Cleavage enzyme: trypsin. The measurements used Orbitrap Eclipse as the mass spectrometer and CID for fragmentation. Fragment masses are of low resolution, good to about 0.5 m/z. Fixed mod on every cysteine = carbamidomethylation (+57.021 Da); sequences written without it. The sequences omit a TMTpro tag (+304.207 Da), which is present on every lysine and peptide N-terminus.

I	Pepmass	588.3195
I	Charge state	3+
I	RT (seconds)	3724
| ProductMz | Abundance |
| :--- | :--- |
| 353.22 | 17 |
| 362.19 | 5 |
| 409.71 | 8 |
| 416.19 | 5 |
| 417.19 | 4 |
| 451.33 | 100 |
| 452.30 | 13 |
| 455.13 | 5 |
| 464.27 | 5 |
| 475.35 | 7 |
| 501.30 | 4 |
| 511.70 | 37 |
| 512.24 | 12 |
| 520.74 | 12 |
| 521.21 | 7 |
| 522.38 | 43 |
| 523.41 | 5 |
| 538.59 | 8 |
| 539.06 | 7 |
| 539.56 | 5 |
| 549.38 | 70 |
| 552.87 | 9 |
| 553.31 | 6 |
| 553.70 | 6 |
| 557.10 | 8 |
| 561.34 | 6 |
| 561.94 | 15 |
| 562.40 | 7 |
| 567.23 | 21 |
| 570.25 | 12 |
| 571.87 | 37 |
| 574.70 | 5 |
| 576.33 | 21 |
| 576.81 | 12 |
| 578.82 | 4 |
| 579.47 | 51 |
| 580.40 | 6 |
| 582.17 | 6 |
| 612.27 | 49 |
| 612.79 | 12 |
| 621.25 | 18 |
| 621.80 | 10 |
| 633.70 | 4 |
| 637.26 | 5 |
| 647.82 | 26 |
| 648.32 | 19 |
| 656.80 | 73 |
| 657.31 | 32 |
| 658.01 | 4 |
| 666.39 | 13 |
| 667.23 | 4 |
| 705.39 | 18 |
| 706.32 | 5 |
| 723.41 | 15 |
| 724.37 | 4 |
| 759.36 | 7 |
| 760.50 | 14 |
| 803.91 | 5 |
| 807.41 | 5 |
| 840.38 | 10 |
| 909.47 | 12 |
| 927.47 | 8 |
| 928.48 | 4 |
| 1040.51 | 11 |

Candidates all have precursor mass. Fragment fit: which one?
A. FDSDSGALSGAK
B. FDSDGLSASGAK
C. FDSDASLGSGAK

C: FDSDASLGSGAK. Matched b and y fragment ions: 7 for A, 7 for B and 11 for C.

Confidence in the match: confident, 99%
Assigned peaks:
- y1, 451.33
- b8^2, 549.38
- y3, 579.47
- b10-H2O^2, 612.27
- y2, 522.38
- b7-H2O^2, 511.70
- b11^2, 657.31
- b2, 567.23
- y5-H2O, 705.39
- b10^2, 621.25
- y5, 723.41
- y4, 666.39
- b7^2, 520.74
- b6-H2O, 909.47
- b7, 1040.51
- b5, 840.38
- b6, 927.47
- y3-NH3, 562.40
- y3 M+1, 580.40
- y3-H2O, 561.34
- y5^2, 362.19
- b6^2, 464.27
- y2 M+1, 523.41
- y5-H2O M+1, 706.32
- y5 M+1, 724.37
- b6 M+1, 928.48
- y4 M+1, 667.23